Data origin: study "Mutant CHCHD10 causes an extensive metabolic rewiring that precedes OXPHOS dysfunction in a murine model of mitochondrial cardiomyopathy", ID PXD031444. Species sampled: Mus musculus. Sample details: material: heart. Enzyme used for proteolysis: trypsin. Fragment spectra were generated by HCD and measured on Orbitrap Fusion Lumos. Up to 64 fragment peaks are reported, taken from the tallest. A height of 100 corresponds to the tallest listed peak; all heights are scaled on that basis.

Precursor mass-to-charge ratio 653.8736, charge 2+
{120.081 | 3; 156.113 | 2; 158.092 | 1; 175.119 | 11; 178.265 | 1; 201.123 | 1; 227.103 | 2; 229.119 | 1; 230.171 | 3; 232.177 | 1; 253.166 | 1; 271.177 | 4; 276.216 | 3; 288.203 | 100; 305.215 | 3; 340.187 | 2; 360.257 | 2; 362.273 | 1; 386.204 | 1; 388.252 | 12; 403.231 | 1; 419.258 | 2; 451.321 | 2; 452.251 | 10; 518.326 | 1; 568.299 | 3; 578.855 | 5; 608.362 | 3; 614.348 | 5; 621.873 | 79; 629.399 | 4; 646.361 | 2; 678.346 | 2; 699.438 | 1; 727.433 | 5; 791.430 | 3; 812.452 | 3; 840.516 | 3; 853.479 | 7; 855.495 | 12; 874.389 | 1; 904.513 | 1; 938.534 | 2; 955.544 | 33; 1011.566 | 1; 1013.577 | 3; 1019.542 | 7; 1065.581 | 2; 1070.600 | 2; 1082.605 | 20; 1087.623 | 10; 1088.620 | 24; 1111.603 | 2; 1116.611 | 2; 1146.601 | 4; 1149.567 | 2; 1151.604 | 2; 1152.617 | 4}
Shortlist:
- (tmtpro)-M(ox)PELIDIR	99%
Elemental formula: C51[13C]7H100N12[15N]2O17S | Theoretical neutral mass: 1305.7287 Da | Error: +3.0 ppm | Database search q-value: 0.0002 | From protein: Long-chain-fatty-acid--CoA ligase 1 (Acsl1, P41216) | Protein positions: 12-19 | Protein's organism: Mus musculus | Observed mass: 1305.733 Da | Residues the ladder does not order: P2-E3
Annotated peaks: 158.092 = y1-NH3 | 175.119 = y1 | 271.177 = y2-NH3 | 288.203 = y2 | 305.215 = intact tag | 340.187 = PEL internal | 386.204 = y3-NH3 | 403.231 = y3 | 452.251 = b1 | 568.299 = PELID internal | 614.348 = b3-CH4SO | 621.873 = precursor-CH4SO++ | 629.399 = y5 | 678.346 = b3 | 727.433 = b4-CH4SO | 791.430 = b4 | 840.516 = b5-CH4SO | 855.495 = y7 | 904.513 = b5 | 955.544 = b6-CH4SO | 1019.542 = b6